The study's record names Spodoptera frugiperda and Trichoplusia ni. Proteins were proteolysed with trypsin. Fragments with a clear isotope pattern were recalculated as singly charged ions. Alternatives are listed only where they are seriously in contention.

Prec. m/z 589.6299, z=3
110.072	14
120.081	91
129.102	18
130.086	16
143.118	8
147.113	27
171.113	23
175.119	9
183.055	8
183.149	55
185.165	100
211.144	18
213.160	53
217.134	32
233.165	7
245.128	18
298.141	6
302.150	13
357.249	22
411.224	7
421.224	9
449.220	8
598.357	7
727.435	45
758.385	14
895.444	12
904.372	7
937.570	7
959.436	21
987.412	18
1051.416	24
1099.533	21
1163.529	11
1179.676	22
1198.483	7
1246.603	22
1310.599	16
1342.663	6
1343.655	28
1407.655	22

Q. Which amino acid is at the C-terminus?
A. K, that is, lysine.

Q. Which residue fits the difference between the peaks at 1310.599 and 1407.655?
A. The peaks are 97.056 apart, matching proline (P) with residue mass 97.053.

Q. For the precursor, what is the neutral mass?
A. Neutral mass: 1765.868 Da; formula: (m/z − 1.00728) × 3.

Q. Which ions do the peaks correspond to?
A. H immonium at 110.072 | F immonium at 120.081 | y1-H2O+ at 129.102 | y1-NH3+ at 130.086 | y1+ at 147.113 | int PI-CO at 183.149 | a2+ at 185.165 | int PI at 211.144 | b2+ at 213.160 | int FP-CO at 217.134 | int FP at 245.128 | int PFG at 302.150 | y3+ at 357.249 | int FPFG at 449.220 | y6-CH4SO+ at 598.357 | y7-CH4SO+ at 758.385 | y8-CH4SO+ at 895.444 | y8+ at 959.436 | y10-CH4SO+ at 1099.533 | y10+ at 1163.529 | y11-CH4SO+ at 1246.603 | y11+ at 1310.599 | y12-CH4SO+ at 1343.655 | y12+ at 1407.655

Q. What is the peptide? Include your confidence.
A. VLFPFGFHC[+57.0215]TGM[+15.9949]PIK - near certain, 99%